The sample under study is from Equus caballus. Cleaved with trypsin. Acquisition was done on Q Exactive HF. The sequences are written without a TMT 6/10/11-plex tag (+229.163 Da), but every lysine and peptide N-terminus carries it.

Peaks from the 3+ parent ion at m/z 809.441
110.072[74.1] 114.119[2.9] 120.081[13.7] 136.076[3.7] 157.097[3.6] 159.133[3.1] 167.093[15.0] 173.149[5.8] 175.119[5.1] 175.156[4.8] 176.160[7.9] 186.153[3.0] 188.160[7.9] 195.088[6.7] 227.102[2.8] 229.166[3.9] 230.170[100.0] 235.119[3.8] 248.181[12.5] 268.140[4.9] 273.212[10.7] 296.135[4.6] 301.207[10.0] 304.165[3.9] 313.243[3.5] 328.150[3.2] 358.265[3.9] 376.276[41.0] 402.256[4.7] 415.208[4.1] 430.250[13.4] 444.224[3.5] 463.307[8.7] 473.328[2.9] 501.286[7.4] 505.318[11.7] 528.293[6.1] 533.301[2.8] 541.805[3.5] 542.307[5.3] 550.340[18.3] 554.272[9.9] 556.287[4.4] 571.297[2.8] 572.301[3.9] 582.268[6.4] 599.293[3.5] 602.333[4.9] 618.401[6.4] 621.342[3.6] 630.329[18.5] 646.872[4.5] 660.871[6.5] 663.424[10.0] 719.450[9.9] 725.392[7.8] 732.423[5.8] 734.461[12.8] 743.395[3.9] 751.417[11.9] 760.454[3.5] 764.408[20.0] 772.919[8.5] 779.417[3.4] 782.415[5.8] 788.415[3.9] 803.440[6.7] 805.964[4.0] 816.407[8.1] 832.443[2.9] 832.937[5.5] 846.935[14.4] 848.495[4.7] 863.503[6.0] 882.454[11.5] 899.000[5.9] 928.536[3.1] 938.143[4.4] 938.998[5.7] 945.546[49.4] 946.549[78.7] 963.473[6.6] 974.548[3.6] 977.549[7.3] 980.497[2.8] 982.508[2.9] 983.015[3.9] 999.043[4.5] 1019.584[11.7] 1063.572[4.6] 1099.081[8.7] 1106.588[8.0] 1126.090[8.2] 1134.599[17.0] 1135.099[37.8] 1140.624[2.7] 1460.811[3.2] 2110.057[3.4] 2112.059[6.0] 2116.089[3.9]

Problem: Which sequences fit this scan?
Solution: AEAEWFKENEALSSK, probability 99%

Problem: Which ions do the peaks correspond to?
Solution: y_1+ (376.276), y_2+ (463.307), y_3+ (550.340), y_4+ (663.424), y_5+ (734.461), y_6+ (863.503), y_7+ (977.549), y_8+ (1106.588), y_9++ (732.423), y_10++ (805.964), y_11++ (899.000), y_13++ (999.043), b_1+ (301.207), b_2+ (430.250), b_3+ (501.286), b_4+ (630.329), b_5+ (816.407), b_6+ (963.473), b_7++ (660.871), b_8++ (725.392), b_9++ (782.415), b_10++ (846.935), b_11++ (882.454), b_12++ (938.998), b_13++ (982.508), y_1-H2O+ (358.265), a_1+ (273.212), a_2+ (402.256), a_4+ (602.333), a_5+ (788.415), parent-H2O+++ (803.440), imm F (120.081), tag ion (230.170), b_13++ isotope (983.015)

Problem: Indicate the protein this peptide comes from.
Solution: Titin (TTN, A0A5F5PKC5), residues 13919 to 13933.

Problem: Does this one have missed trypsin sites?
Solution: Yes, 1: after K7.